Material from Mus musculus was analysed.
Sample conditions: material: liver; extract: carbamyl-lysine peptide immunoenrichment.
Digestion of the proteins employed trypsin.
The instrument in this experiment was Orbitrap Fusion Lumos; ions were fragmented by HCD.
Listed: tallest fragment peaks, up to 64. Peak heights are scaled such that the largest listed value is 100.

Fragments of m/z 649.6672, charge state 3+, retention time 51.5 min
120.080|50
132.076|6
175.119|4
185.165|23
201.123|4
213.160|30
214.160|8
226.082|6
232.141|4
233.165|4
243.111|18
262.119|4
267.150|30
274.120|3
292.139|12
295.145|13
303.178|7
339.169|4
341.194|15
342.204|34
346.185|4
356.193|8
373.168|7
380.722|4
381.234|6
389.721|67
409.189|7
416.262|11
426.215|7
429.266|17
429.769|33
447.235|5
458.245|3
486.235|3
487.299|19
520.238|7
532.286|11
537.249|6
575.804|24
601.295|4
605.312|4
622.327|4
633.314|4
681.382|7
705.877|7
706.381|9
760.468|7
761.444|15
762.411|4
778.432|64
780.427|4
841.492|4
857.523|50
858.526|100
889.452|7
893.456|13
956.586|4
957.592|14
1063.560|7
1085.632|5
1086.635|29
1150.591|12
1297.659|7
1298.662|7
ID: FFNQLFSGLDPH[Carbamidomethyl]ALAGR
Assignment confidence: 90%
Modifications: carbamidomethylation on H12
Chemical formula: C90H131N25O24
Calculated mass: 1945.9799 Da
Error: -0.1 ppm
Matched intensity: 49%
Measured neutral mass: 1945.980 Da
What each peak is: Imm-F 120.080; y1 175.119; y2 232.141; NQ internal 243.111; FN internal 262.119; a2 267.150; PH[Carbamidomethyl] internal 292.139; b2 295.145; y3 303.178; y6++ 341.194; NQL internal 356.193; y7++ 389.721; b3 409.189; y4 416.262; y8++ 447.235; y5 487.299; y10++ 532.286; b4 537.249; y11++ 575.804; b5-NH3 633.314; y6 681.382; y13++ 705.877; y13++ isotope 706.381; y7 778.432; y8 893.456; y10 1063.560; y11 1150.591; y12 1297.659; y12 isotope 1298.662